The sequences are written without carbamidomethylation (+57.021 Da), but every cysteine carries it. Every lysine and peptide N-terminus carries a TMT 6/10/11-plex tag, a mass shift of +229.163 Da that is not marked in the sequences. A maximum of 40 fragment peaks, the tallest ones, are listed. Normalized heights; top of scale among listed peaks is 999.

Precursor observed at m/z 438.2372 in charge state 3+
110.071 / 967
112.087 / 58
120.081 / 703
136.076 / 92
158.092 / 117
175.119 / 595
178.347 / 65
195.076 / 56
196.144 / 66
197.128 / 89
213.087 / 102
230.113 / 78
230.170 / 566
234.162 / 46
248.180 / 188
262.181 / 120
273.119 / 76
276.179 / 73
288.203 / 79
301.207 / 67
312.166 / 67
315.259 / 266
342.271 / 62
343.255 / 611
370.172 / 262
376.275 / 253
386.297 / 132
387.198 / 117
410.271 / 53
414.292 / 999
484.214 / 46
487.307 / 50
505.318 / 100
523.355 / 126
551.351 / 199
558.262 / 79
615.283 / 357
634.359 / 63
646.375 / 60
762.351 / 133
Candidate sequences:
1. IAHFGGNPDR, secure
PTMs: only the fixed ones
Elemental formula: C55[13C]4H90N17[15N]O16
Monoisotopic mass: 1311.6887 Da
Precursor error: +0.8 ppm
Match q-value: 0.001
Precursor neutral mass: 1311.690 Da
Peptide ends: one end was not made by the enzyme
Ion assignments: 414.292 (b2), 110.071 (H immonium), 120.081 (F immonium), 343.255 (b1), 175.119 (y1), 230.170 (cleaved tag), 615.283 (y6), 315.259 (a1), 370.172 (y3-NH3), 551.351 (b3), 762.351 (y7), 386.297 (a2), 523.355 (a3), 387.198 (y3), 158.092 (y1-NH3), 213.087 (PD internal), 558.262 (y5), 273.119 (y2-NH3), 276.179 (b3++), 112.087 (R-NH3 immonium), 484.214 (y4-NH3)

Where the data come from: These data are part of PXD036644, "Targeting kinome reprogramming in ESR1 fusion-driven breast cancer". The study's record names Homo sapiens and Mus musculus. Sample details: material: patient-derived xenograft tumor; clinical group: ER-positive breast cancer; fraction: 04. The proteins underwent trypsin digestion. For these measurements the instrument was LTQ Orbitrap and fragmentation was done by HCD.